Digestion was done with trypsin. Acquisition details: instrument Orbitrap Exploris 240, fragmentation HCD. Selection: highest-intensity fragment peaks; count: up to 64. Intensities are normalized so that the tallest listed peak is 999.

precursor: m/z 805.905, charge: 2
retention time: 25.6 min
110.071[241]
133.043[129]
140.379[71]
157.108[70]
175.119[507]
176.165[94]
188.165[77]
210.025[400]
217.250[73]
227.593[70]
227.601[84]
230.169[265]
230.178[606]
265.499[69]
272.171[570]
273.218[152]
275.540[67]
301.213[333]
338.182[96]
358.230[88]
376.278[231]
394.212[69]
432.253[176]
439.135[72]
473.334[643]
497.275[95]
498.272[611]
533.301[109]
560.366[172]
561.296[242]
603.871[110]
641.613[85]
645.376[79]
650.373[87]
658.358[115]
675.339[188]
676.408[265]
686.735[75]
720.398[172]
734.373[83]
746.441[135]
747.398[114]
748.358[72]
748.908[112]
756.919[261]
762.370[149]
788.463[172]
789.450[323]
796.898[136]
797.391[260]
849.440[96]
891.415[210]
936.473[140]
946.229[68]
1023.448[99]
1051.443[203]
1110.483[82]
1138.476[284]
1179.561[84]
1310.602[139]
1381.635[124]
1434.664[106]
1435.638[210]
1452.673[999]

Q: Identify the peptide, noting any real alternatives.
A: [TMT6plex]-AMENSEC[Carbamidomethyl]SPK[TMT6plex]
Match probability: 90%

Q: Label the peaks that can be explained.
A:
  133.043 imm(C(cam))
  273.218 a1
  301.213 b1
  376.278 y1
  432.253 b2
  473.334 y2
  533.301 a3
  560.366 y3
  561.296 b3
  675.339 b4
  720.398 y4
  734.373 a5
  762.370 b5
  796.898 precursor-H2O 2+
  797.391 precursor-NH3 2+
  849.440 y5
  891.415 b6
  936.473 y6
  1023.448 a7
  1051.443 b7
  1110.483 a8
  1138.476 b8
  1179.561 y8
  1310.602 y9

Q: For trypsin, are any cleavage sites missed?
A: No.

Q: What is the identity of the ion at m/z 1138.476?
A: At m/z 1138.476 the ion is b8, which denotes the first 8 residues (AMENSECS), charge 1+.

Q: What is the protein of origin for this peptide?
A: Colipase (Clps, Q9CQC2), residues 61 to 70.